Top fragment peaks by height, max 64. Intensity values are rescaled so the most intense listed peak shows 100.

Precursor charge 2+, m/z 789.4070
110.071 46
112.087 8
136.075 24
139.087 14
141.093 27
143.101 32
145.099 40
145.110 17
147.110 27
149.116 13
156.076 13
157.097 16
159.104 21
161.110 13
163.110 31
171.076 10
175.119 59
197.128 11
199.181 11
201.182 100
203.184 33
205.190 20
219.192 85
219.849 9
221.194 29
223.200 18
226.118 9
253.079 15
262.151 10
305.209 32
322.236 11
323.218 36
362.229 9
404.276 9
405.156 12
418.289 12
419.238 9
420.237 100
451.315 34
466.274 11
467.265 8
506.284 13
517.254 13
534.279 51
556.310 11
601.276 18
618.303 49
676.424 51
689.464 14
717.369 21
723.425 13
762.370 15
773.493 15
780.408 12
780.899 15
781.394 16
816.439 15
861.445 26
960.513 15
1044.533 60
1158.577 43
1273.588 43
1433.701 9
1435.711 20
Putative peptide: [iTRAQ8plex]-DNPMVVPVC[Carbamidomethyl]SR (99%)
Molecular formula: C59[13C]7H112N19[15N]O20S2; Calculated monoisotopic mass: 1576.8008 Da; Precursor mass error: -0.9 ppm; Bonds covered: 7 of 10; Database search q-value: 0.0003; Observed mass: 1576.799 Da
Fragment assignments:
175.119 → y1
262.151 → y2
618.303 → y5
717.369 → y6
816.439 → y7
1044.533 → y9
1158.577 → y10
420.237 → b1
534.279 → b2
762.370 → b4
861.445 → b5
960.513 → b6
405.156 → y3-NH3
601.276 → y5-NH3
517.254 → b2-NH3
506.284 → a2
780.408 → precursor-H2O++
780.899 → precursor-NH3++
112.087 → imm R-NH3
781.394 → precursor-NH3++ M+1

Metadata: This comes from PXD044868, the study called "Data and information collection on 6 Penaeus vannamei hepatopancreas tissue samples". This sample is of Penaeus vannamei origin. Experimental condition: material: hepatopancreas; treatment: white spot syndrome virus infection; time: 12 h post infection. Digestion was done with trypsin. The data come from Q Exactive HF.